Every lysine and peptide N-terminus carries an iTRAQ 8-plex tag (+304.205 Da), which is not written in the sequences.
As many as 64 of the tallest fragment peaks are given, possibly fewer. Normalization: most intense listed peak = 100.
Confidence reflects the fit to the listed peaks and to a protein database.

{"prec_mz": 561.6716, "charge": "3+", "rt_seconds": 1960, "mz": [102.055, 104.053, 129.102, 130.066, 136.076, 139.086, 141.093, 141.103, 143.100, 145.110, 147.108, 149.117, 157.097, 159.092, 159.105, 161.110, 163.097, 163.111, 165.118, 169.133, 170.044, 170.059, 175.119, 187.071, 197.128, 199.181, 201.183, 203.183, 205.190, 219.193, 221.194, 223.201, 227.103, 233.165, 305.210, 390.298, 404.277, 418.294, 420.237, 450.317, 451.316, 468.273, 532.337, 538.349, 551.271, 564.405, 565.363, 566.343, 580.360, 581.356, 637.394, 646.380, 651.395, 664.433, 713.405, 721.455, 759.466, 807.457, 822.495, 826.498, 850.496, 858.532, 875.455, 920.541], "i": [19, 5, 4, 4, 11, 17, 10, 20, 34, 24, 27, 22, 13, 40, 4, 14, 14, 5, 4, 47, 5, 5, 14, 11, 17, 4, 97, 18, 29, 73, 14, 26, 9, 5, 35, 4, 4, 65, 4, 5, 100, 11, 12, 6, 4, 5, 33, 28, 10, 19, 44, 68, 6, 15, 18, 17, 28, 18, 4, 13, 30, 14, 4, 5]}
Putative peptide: LFVGEPVWK
Match probability: 99%
Intensity explained: 31%
Cleavages seen: 7 of 8
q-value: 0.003
From protein: Acireductone dioxygenase (ADI1, A0A3Q1FXE7)
Measured neutral mass: 1681.993 Da
Order taken from the database: P6-V7
Explained peaks:
- 451.32: y1
- 637.39: y2
- 418.29: b1
- 565.36: b2
- 664.43: b3
- 721.46: b4
- 850.50: b5
- 390.30: a1
- 822.50: a5
- 102.06: imm. E
- 159.09: imm. W
- 305.21: whole tag
Further peaks fit a co-eluting peptide: LNNLVLFDK, charge 3, m/z 562.01; its peaks: b2 532.34, y2 566.34, b3 646.38, b4 759.47, y4 826.50, b5 858.53

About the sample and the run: The specimen is from Acanthochromis polyacanthus. Recorded for this sample: material: whole brain; time: juvenile, 5 weeks old; extract: protein, tryptic peptides, SCX fractionated; mixed channels: control and elevated CO2 (short-term, long-term, inter-generational) for sensitive and tolerant parental phenotypes. The protease here was trypsin. Spectra were acquired on Q Exactive HF.